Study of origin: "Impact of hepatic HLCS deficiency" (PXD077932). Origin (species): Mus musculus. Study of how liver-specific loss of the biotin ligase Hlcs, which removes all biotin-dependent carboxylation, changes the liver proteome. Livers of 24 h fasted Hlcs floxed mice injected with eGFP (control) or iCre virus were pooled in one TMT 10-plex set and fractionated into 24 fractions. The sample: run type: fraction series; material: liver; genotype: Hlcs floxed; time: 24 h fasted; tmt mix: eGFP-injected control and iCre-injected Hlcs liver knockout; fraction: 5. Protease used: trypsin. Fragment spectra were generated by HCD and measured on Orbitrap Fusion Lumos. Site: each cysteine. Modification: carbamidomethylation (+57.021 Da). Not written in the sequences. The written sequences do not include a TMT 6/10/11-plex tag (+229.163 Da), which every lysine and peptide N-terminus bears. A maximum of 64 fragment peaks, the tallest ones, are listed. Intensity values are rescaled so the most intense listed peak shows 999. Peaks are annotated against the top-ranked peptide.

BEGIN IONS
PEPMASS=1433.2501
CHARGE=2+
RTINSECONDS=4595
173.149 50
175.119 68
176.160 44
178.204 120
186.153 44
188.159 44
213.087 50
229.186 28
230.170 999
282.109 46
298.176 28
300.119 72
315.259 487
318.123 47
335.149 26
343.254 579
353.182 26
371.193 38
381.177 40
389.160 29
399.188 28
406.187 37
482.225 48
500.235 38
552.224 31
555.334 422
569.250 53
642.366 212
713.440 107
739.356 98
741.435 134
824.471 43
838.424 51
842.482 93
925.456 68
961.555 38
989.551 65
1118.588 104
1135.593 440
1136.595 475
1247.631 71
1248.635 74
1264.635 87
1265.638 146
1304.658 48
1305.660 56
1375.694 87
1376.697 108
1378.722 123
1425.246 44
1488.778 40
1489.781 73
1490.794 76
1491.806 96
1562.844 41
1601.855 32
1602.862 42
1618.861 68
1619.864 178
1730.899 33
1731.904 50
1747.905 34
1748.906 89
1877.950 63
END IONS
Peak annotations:
y1: 175.119
y2: 335.149
y3: 406.187
y4: 569.250
y6: 739.356
y7: 838.424
y8: 925.456
y10: 1135.593
y11: 1264.635
y13: 1490.794
y15: 1618.861
y16: 1747.905
b1: 343.254
b3: 555.334
b4: 642.366
b5: 741.435
b6: 842.482
b7: 989.551
b8: 1118.588
b9: 1247.631
b10: 1304.658
b11: 1375.694
b12: 1488.778
b13: 1601.855
b14: 1730.899
y2-NH3: 318.123
y3-NH3: 389.160
y4-NH3: 552.224
b6-H2O: 824.471
a1: 315.259
a5: 713.440
a7: 961.555
internal PD: 213.087
internal PDS-H2O: 282.109
internal PLS: 298.176
internal PDS: 300.119
internal EGAL: 371.193
internal PDSV: 399.188
internal PDSVT: 500.235
whole tag: 230.170
y10 M+1: 1136.595
b9 M+1: 1248.635
b10 M+1: 1305.660
b11 M+1: 1376.697
y13 M+1: 1491.806
b13 M+1: 1602.862
b14 M+1: 1731.904
Peptide matches:
  LPDSVTFEEGALIEPLSVGIYACR 99%
Mods: only the fixed ones
Mass error: +0.8 ppm
Intensity explained: 83%
From protein: Sorbitol dehydrogenase (Sord, Q64442)
Measured neutral mass: 2864.486 Da
Order not fixed by the main ion series: P2-D3, P15-L16, G19-I20